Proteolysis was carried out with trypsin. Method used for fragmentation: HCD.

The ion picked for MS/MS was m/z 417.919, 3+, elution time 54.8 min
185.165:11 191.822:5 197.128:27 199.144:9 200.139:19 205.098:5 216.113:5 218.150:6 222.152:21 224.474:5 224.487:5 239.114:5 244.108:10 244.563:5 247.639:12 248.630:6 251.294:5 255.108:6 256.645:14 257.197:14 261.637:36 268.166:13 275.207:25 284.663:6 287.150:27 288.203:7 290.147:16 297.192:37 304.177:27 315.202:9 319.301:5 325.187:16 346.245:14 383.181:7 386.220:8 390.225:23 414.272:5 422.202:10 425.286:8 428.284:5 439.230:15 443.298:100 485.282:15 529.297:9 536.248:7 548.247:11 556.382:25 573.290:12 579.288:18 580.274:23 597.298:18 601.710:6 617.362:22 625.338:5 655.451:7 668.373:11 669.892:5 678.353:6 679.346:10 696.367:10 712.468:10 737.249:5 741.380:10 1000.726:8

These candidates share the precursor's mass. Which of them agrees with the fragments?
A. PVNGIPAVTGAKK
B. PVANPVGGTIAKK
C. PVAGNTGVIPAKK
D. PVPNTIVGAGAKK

Candidate C.

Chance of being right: 0.99
Labelled peaks:
* 197.128 = b_2
* 200.139 = int. AK
* 222.152 = y_4 2+
* 257.197 = y_2-H2O
* 268.166 = b_3
* 275.207 = y_2
* 297.192 = a_4
* 325.187 = b_4
* 346.245 = y_3
* 422.202 = b_5-NH3
* 425.286 = y_4-H2O
* 439.230 = b_5
* 443.298 = y_4
* 556.382 = y_5
* 579.288 = b_7-H2O
* 580.274 = b_7-NH3
* 597.298 = b_7
* 655.451 = y_6
* 668.373 = a_8
* 678.353 = b_8-H2O
* 679.346 = b_8-NH3
* 696.367 = b_8
* 712.468 = y_7